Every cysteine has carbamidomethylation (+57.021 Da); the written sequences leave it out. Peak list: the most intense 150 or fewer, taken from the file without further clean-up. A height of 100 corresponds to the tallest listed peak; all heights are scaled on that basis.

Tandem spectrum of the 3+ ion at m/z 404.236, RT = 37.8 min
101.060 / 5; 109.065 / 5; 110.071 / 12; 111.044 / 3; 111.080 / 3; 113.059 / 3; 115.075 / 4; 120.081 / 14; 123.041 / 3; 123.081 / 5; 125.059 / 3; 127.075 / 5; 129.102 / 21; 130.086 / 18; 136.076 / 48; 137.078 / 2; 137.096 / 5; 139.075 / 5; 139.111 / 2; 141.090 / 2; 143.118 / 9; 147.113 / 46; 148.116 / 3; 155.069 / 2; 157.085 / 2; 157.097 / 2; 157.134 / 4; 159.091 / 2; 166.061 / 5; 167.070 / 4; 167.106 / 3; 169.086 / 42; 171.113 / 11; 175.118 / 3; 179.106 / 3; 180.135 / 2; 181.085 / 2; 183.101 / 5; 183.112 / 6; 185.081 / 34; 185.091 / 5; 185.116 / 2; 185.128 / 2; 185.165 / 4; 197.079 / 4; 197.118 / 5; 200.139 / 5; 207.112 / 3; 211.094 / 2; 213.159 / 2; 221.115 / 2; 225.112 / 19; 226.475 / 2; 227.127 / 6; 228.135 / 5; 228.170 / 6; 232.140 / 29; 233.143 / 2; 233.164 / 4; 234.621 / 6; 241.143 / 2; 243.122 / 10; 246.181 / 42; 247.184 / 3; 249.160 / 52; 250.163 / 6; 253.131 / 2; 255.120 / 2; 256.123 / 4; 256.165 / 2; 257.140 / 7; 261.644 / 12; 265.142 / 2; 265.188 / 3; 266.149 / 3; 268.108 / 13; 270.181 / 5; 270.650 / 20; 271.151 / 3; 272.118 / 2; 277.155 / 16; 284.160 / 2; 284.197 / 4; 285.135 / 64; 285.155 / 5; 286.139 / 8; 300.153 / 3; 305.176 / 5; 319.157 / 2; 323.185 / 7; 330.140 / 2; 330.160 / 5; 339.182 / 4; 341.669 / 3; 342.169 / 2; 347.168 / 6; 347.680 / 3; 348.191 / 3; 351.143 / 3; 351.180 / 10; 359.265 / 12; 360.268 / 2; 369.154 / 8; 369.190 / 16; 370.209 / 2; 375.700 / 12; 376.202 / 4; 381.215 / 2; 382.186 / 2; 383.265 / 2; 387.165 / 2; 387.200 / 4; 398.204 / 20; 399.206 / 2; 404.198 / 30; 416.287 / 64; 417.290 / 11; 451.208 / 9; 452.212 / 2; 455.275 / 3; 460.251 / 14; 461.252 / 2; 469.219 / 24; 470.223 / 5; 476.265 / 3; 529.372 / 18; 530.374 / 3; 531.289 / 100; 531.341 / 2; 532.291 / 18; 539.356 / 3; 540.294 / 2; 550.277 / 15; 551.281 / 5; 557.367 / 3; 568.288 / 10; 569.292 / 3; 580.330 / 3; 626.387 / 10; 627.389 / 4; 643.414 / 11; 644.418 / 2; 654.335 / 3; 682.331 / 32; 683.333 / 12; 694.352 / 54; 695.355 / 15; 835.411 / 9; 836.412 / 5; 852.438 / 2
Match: FHPSVNLGIVK, 99%
Modified residues: none
Share of listed intensity explained: 41%
Backbone bonds with an ion: 9 of 10
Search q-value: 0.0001
Neutral mass: 1209.686 Da
Assigned peaks: 110.071 H immonium, 120.081 F immonium, 129.102 y1-H2O, 130.086 y1-NH3, 147.113 y1, 148.116 y1 isotope, 180.135 y3^2+, 228.170 y2-H2O, 246.181 y2, 247.184 y2 isotope, 257.140 a2, 265.188 y5^2+, 266.149 PSV-H2O internal, 270.181 GIV internal, 284.160 PSV internal, 284.197 LGI internal, 285.135 b2, 285.155 NLG internal, 286.139 b2 isotope, 341.669 b6^2+, 342.169 b6^2+ isotope, 359.265 y3, 360.268 y3 isotope, 382.186 b3, 383.265 LGIV internal, 398.204 PSVN internal, 399.206 PSVN internal isotope, 416.287 y4, 417.290 y4 isotope, 451.208 b4-H2O, 452.212 b4-H2O isotope, 455.275 y9-NH3^2+, 469.219 b4, 470.223 b4 isotope, 529.372 y5, 530.374 y5 isotope, 540.294 a5, 550.277 b5-H2O, 551.281 b5-H2O isotope, 568.288 b5, 569.292 b5 isotope, 626.387 y6-NH3, 627.389 y6-NH3 isotope, 643.414 y6, 644.418 y6 isotope, 654.335 a6, 682.331 b6, 683.333 b6 isotope, 835.411 b8-NH3, 836.412 b8-NH3 isotope, 852.438 b8

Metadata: The enzyme used for digestion was trypsin. Instrument used: Orbitrap Exploris 480. Fragmentation used: HCD.